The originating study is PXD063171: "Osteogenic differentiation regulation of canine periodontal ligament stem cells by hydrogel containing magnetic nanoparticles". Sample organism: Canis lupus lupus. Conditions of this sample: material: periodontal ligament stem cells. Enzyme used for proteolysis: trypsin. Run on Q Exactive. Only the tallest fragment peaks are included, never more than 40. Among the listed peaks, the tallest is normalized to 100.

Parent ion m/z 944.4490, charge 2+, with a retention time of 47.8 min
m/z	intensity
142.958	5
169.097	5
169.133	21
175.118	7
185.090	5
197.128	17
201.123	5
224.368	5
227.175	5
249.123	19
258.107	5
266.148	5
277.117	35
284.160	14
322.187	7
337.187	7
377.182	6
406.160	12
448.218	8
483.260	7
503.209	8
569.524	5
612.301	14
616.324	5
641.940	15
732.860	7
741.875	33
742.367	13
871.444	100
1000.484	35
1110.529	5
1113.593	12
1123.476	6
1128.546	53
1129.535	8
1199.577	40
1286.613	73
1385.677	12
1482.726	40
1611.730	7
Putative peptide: FEEPVSAQEPGTFFFR - 99%
Modified residues: none
Chemical formula: C89H122N20O26
Share of listed intensity explained: 82%
Backbone bonds with an ion: 11 of 15
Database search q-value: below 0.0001
Observed mass: 1886.883 Da
Peak annotations: 169.133 is internal PV-CO; 175.118 is y1; 197.128 is internal PV; 249.123 is a2; 258.107 is internal QE; 266.148 is internal PVS-H2O; 277.117 is b2; 284.160 is internal PVS; 322.187 is y2; 406.160 is b3; 503.209 is b4; 612.301 is internal PVSAQE; 616.324 is y4; 732.860 is y13-H2O^2; 741.875 is y13^2; 871.444 is y7; 1000.484 is y8; 1110.529 is y9-H2O; 1128.546 is y9; 1199.577 is y10; 1286.613 is y11; 1385.677 is y12; 1482.726 is y13